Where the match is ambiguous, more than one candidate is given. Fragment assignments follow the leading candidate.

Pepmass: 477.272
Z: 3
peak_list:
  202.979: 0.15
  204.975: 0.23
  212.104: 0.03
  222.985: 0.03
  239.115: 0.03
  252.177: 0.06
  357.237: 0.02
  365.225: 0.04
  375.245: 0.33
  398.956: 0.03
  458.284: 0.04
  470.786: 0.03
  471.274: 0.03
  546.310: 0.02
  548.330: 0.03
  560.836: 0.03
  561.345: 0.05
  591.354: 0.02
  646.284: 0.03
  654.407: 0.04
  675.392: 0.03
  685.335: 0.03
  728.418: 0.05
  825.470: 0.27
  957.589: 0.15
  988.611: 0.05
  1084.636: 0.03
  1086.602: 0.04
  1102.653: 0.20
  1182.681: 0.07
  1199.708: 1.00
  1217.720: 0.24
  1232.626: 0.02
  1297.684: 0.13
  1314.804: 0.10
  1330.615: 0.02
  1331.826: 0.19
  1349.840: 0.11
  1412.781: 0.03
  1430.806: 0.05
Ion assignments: y11-H3PO4 at 1199.708, y3 at 375.245, y10-H3PO4 at 1102.653, b9-H3PO4 at 957.589, y11 at 1297.684, y9-H3PO4 at 988.611, y6-H3PO4 at 654.407, y9 at 1086.602, y4-H3PO4 at 458.284, prec-H2O(3+) at 471.274, internal PN at 212.104, internal PNATR(+6.02) at 546.310, b11-NH3 at 1232.626, y3-H2O at 357.237
Putative IDs: {"K(+4.03)PNATR(+6.02)PVT(+79.97)PPR(+6.02)": "confident, 98%"}
Mods: a SILAC label on K1, a heavy SILAC label on R6, phosphorylation on T9 and a heavy SILAC label on R12; Molecular formula: C46[13C]12H97[2H]4N20O19P; Theoretical neutral mass: 1428.7943 Da; Backbone bonds with an ion: 3 of 11; From protein: Serine/threonine-protein phosphatase PP1-gamma catalytic subunit (PPP1CC, P36873); Location: 303-314; Species: Homo sapiens

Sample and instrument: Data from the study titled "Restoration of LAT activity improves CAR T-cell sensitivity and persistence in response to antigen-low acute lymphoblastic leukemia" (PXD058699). The sample under study is from Homo sapiens. Protease used: trypsin. For these measurements the instrument was Q Exactive HF-X. The peak lists were processed by MaxQuant, which moves fragments of known charge to their 1+ m/z.